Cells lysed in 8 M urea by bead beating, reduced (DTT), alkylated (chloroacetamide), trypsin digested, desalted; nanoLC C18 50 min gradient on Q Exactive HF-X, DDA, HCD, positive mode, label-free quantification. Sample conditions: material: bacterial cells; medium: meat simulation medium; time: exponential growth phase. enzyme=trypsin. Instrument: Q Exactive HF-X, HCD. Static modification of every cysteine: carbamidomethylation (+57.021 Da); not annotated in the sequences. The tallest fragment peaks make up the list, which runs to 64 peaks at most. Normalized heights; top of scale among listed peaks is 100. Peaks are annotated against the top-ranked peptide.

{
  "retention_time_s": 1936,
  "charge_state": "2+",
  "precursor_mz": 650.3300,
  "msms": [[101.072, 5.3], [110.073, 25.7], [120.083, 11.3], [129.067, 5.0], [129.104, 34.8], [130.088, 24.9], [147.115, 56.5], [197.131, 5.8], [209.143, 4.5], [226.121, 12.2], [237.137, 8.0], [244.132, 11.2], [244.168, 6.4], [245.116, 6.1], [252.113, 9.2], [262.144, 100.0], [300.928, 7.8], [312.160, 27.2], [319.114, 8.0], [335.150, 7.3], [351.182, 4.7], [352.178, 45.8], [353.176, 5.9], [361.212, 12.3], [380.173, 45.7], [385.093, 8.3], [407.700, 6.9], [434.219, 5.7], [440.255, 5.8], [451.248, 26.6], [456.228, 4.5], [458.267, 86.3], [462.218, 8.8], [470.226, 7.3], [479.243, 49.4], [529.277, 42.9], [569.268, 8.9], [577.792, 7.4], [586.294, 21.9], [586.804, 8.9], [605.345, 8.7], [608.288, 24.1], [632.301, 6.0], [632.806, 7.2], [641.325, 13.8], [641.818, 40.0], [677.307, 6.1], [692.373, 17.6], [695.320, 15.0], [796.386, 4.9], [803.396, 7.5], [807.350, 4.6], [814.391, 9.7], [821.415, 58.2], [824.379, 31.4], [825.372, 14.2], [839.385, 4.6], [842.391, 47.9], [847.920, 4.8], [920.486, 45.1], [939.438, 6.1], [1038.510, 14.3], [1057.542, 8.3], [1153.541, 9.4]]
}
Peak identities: 147.115 -> y1; 262.144 -> y2; 361.212 -> y3; 458.267 -> y4; 692.373 -> y6; 821.415 -> y7; 920.486 -> y8; 1057.542 -> y9; 529.277 -> y9++; 586.294 -> y10++; 129.067 -> b2; 380.173 -> b4; 479.243 -> b5; 608.288 -> b6; 695.320 -> b7; 842.391 -> b8; 939.438 -> b9; 470.226 -> b9++; 1038.510 -> b10; 1153.541 -> b11; 129.104 -> y1-H2O; 130.088 -> y1-NH3; 244.132 -> y2-H2O; 245.116 -> y2-NH3; 440.255 -> y4-H2O; 462.218 -> b5-NH3; 677.307 -> b7-H2O; 824.379 -> b8-H2O; 825.372 -> b8-NH3; 101.072 -> a2; 352.178 -> a4; 451.248 -> a5; 814.391 -> a8; 641.325 -> prec-H2O++; 641.818 -> prec-NH3++; 197.131 -> internal-PV; 209.143 -> internal-HV-CO; 237.137 -> internal-HV; 252.113 -> internal-NH; 312.160 -> internal-PVD; 351.182 -> internal-NHV; 110.073 -> immonium H; 120.083 -> immonium F
Match: GANHVESFPVDK, probability 0.99
Modified residues: none
Molecular formula: C57H86N16O19
Precursor mass error: +15.3 ppm
Matched intensity: 88%
Bond coverage: 10 of 11
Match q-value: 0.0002
Neutral mass: 1298.645 Da
Order not shown by the fragments: G1-A2